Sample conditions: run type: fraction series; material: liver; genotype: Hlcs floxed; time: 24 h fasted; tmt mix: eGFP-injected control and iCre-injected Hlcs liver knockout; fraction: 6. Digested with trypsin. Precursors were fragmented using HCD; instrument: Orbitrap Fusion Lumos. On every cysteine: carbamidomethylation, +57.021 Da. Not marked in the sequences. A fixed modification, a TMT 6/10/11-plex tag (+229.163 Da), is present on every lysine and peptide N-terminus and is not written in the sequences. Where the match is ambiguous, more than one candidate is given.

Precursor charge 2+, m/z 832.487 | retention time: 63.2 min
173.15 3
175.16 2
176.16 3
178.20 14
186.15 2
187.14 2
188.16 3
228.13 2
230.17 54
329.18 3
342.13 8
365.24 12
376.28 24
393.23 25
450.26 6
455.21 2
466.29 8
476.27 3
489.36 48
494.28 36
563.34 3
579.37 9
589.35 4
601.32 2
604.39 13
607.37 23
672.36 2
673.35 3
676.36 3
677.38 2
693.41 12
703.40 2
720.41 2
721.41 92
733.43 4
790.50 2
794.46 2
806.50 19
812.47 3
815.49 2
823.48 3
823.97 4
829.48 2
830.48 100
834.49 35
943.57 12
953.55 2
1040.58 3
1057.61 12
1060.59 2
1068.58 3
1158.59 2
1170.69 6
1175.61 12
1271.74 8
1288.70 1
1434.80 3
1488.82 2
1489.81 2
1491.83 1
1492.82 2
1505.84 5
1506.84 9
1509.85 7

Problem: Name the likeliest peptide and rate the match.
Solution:
- YTINIPEDLK (very strong)

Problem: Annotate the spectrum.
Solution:
y1+	376.28
y2+	489.36
y3+	604.39
y4+	733.43
y5+	830.48
y6+	943.57
y7+	1057.61
y8+	1170.69
y9+	1271.74
b1+	393.23
b2+	494.28
b3+	607.37
b4+	721.41
b5+	834.49
b7+	1060.59
b8+	1175.61
b9+	1288.70
y5-H2O+	812.47
y7-NH3+	1040.58
b2-H2O+	476.27
b3-H2O+	589.35
b4-H2O+	703.40
b8-NH3+	1158.59
a1+	365.24
a2+	466.29
a3+	579.37
a4+	693.41
a5+	806.50
prec-H2O++	823.48
prec-NH3++	823.97
internal IN	228.13
internal TIN	329.18
internal PED	342.13
internal IPED	455.21
tag ion	230.17

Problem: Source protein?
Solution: Cytoplasmic aconitate hydratase (Aco1, P28271), residues 835 to 844.

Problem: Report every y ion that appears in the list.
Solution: y1, y2, y3, y4, y5, y6, y7, y8 and y9.

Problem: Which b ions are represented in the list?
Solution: b1, b2, b3, b4, b5, b7, b8 and b9.